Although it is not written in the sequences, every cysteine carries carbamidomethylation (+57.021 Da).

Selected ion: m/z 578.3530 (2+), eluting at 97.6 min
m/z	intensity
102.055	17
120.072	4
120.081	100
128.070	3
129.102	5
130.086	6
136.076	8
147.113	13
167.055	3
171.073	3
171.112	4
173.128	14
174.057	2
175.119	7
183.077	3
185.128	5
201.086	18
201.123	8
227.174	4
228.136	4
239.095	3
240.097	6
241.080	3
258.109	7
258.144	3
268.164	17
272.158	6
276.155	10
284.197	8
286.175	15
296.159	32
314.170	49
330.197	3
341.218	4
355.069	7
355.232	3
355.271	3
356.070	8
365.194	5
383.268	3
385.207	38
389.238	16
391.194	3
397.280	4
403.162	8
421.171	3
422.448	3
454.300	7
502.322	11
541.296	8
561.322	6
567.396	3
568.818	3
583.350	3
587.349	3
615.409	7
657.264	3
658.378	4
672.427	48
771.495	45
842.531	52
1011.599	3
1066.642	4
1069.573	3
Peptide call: (ac)-ASLAVGLILEK (99%)
Monoisotopic mass: 1154.6911 Da
Mass error: +0.3 ppm
Backbone bonds with an ion: 9 of 10
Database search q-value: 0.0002
Precursor neutral mass: 1154.691 Da
Order taken from the database: A1-S2
Fragment annotation: 102.055 (immonium E) | 129.102 (y1-H2O) | 130.086 (y1-NH3) | 147.113 (y1) | 171.112 (AV internal) | 173.128 (SL-CO internal) | 183.077 (b2-H2O) | 185.128 (LA internal) | 201.086 (b2) | 201.123 (SL internal) | 227.174 (LI internal) | 228.136 (AVG internal) | 258.144 (y2-H2O) | 272.158 (SLA internal) | 276.155 (y2) | 284.197 (LAV internal) | 286.175 (a3) | 296.159 (b3-H2O) | 314.170 (b3) | 341.218 (LAVG internal) | 385.207 (b4) | 389.238 (y3) | 397.280 (GLIL internal) | 502.322 (y4) | 541.296 (b6) | 615.409 (y5) | 672.427 (y6) | 771.495 (y7) | 842.531 (y8)

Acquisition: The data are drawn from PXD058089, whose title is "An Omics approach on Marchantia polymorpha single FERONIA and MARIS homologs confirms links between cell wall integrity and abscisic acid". Organism(s): Marchantia polymorpha. Sample details: run type: fraction series; material: thallus with rhizoids; pooled conditions: Tak-1, Tak-2, Mpfer-1, Mpmri-1; extract: strong cation exchange fractionation; fraction: SCX fraction 5. Protein digestion was performed with trypsin. Acquisition: HCD on Q Exactive Plus.